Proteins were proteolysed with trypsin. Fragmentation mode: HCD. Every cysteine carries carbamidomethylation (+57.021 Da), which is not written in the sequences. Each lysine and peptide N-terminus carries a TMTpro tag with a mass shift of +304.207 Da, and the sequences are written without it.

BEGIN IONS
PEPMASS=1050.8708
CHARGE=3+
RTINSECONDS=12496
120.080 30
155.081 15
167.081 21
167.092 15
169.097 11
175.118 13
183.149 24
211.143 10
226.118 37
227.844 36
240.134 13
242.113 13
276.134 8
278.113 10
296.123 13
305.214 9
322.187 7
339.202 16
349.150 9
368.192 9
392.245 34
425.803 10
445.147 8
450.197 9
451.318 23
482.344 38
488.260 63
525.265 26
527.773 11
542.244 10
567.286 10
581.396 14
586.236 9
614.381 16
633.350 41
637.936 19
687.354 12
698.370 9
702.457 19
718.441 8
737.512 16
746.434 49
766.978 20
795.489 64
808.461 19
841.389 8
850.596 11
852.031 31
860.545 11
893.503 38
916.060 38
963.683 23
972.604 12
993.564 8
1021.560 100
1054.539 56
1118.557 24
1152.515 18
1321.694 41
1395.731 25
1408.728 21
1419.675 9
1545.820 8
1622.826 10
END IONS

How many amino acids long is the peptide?
A total of 27 residues.

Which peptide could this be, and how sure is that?
SPGSIFQPQLADVSPGLPAAQAQPS(ph)FR [secure, 99%]

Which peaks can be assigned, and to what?
imm F	120.080
int(PG)	155.081
int(PA)	169.097
y1	175.118
int(LP-28)	183.149
int(LP)	211.143
int(QP)	226.118
int(PAA)	240.134
int(PGS)	242.113
int(FQ)	276.134
tag ion	305.214
y2	322.187
int(PQL)	339.202
int(PAAQ)	368.192
b1	392.245
y4-98	488.260
int(PQLAD)	525.265
y10-98(2+)	527.773
int(PAAQAQ)	567.286
y4	586.236
b4	633.350
y6-98	687.354
a5	718.441
b5	746.434
b6	893.503
a7	993.564
b7	1021.560
y10-98	1054.539
y10	1152.515
y13-98	1321.694
y14-98	1408.728
y13	1419.675
b12	1545.820
y16-98	1622.826

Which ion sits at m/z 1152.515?
m/z 1152.515: y10, the last 10 residues (PAAQAQPSFR), charge 1+.

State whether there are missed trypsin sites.
No site was missed.